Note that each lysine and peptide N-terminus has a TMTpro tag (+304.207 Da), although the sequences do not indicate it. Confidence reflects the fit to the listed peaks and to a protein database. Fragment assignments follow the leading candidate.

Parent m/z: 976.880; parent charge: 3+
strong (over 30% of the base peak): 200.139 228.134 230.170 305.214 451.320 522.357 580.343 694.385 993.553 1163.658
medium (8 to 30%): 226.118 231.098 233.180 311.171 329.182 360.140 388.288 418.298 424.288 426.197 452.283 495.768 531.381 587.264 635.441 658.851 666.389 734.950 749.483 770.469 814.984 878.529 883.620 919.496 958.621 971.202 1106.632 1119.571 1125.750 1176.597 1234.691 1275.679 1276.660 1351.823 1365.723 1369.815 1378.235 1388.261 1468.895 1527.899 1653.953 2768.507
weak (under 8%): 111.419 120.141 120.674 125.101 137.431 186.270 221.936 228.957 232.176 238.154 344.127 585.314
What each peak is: 451.320: y1+, 883.620: y2+, 1125.750: y4+, 1369.815: y6+, 1468.895: y7+, 734.950: y7++, 770.469: y8++, 1653.953: y9+, 452.283: b1+, 580.343: b2+, 694.385: b3+, 919.496: b5+, 1119.571: b7+, 1176.597: b8+, 1275.679: b9+, 1351.823: y6-H2O+, 424.288: a1+, 666.389: a3+, 971.202: precursor-NH3+++, 426.197: PQAE internal, 305.214: cleaved tag
Peptide call: FQNPQAEGVNAVEDEIKK (confidence 99%)
Calculated mass: 2927.6174 Da; Intensity explained: 39%; Bond coverage: 13 of 17; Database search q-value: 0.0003; Protein's organism: Mus musculus; Order not fixed by the main ion series: P4-Q5, A6-E7, E13-D14, E15-I16

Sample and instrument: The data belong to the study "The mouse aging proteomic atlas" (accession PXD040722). This sample is of Mus musculus origin. The sample: strain: C57BL/6J; genotype: wild type; mixed in run: ages 6, 15, 24 and 30 months. The peptides result from digestion with trypsin. Tandem mass spectra were obtained on Orbitrap Fusion Lumos.